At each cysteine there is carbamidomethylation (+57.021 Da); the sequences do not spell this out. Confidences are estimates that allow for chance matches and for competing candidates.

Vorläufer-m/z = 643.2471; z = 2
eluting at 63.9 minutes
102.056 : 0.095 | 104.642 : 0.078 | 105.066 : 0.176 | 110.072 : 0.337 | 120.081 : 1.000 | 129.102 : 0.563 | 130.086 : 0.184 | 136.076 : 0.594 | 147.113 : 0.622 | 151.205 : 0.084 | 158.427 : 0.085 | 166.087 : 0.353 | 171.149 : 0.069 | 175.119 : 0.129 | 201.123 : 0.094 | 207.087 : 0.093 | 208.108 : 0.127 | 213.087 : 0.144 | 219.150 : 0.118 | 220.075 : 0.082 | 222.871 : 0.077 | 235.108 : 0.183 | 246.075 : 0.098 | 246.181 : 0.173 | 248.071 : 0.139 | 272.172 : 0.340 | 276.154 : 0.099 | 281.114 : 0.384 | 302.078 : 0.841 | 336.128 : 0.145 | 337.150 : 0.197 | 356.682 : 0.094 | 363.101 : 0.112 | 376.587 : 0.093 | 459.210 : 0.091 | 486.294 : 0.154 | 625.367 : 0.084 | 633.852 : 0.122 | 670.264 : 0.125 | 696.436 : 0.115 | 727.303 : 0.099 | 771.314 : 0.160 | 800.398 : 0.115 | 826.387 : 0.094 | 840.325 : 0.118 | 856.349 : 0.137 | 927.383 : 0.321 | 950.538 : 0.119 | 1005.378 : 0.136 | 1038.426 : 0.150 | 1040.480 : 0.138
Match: SCDLHGTSM[+15.9949]DF, probability 99%
Modified residues: oxidation on M9
Calculated monoisotopic mass: 1284.4751 Da
Mass error: +3.5 ppm
Share of listed intensity explained: 30%
Bonds covered: 6 of 10
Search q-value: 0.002
Precursor neutral mass: 1284.480 Da
Annotation: {"y1": 166.087, "y2": 281.114, "y9": 1038.426, "b2": 248.071, "b3": 363.101, "b6": 670.264, "b7": 771.314, "b9": 1005.378, "b8-H2O": 840.325, "a2": 220.075, "imm. H": 110.072, "imm. F": 120.081}

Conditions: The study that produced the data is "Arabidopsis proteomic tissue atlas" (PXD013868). Origin (species): Arabidopsis thaliana. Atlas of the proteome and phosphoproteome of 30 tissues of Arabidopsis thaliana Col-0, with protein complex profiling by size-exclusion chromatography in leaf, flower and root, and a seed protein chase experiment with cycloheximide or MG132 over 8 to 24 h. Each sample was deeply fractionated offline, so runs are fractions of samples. The peptides result from digestion with trypsin. The instrument was Q Exactive HF, and the fragmentation method was HCD.